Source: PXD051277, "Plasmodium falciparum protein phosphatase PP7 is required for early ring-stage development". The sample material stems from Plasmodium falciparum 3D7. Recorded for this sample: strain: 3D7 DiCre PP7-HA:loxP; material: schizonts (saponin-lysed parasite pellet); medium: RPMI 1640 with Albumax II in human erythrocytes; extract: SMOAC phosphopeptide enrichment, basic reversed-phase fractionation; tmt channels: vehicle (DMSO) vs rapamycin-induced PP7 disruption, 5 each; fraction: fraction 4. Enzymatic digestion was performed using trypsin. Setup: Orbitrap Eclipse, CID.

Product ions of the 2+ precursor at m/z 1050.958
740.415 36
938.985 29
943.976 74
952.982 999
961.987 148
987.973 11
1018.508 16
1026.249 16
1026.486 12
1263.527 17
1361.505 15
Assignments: y4 740.42, y6 +YD 1018.51, b8 1361.51, b8-H3PO4 1263.53
Peptide: (+229.16)-S(+79.97)FSES(+79.97)RYDYSNK(+229.16) [very weak]; or (+229.16)-S(+79.97)FS(+79.97)ESRYDYSNK(+229.16) [very weak]; or (+229.16)-SFS(+79.97)ES(+79.97)RYDYSNK(+229.16) [very weak]
The peaks do not settle the modification site.
Observed mass: 2099.901 Da